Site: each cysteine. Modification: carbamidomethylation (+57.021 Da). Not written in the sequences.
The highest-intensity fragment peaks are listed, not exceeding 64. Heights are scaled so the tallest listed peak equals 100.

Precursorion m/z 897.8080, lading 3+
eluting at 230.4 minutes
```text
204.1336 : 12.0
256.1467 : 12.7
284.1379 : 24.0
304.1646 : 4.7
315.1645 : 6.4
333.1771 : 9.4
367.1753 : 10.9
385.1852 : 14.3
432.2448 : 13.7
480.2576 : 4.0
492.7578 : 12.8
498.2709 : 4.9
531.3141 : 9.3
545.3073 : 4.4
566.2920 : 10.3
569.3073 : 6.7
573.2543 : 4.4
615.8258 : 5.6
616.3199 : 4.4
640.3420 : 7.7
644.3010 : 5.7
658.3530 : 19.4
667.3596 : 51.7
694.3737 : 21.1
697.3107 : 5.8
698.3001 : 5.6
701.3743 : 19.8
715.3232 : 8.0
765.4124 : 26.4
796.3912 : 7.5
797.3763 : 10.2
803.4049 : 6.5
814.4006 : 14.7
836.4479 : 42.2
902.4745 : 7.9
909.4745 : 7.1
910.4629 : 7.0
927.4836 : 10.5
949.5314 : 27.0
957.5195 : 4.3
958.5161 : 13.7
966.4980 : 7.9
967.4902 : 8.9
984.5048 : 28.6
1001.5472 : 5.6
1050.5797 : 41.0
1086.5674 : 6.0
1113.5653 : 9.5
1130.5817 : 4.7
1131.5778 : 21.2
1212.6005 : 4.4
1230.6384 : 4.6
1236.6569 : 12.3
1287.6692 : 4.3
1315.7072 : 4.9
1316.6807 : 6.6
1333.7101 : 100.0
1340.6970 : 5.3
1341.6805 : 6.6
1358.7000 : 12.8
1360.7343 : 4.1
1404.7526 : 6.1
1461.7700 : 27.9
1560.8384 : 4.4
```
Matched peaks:
mz,ion
1333.7101,y12
667.3596,y12(2+)
836.4479,y8
1050.5797,y10
984.5048,b11
1461.7700,y14
949.5314,y9
765.4124,y7
284.1379,int(PW)
1131.5778,b12
694.3737,y6
658.3530,y12-H2O(2+)
814.4006,b9
385.1852,int(PWT)
432.2448,y4
1358.7000,b15
1236.6569,y11
204.1336,y2
367.1753,int(PWT-H2O)
927.4836,b10
797.3763,b9-NH3
1113.5653,b12-H2O
333.1771,y3
531.3141,y5
967.4902,b11-NH3
966.4980,b11-H2O
640.3420,int(PWTLAA)
796.3912,b9-H2O
909.4745,b10-H2O
910.4629,b10-NH3
569.3073,int(PWTLA)
1316.6807,y12-NH3
1341.6805,b15-NH3
315.1645,y3-H2O
1404.7526,y13
644.3010,b7
698.3001,b8-NH3
1340.6970,b15-H2O
498.2709,int(PWTL)
1315.7072,y12-H2O
304.1646,int(GFV)
1230.6384,b13
573.2543,b6
1560.8384,y15
1287.6692,b14
ID: SSVGNQAAVLGFVGAPWTLAAYVVEGK
Probability correct: 99%
Not ruled out: none
PTMs: none | Chemical formula: C124H191N31O36 | Monoisotopic mass: 2690.4068 Da | Precursor mass error: -1.7 ppm | Cleavages seen: 19 of 26 | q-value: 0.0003 | Measured neutral mass: 2690.402 Da

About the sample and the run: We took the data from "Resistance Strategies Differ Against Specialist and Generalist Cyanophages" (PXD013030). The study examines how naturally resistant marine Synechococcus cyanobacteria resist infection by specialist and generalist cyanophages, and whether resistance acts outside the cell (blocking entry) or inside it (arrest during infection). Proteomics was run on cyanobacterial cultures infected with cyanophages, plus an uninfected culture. Recorded for this sample: organism: Synechococcus; treatment: cyanophage infection. The proteins underwent trypsin digestion. Run on Q Exactive, fragmented with HCD.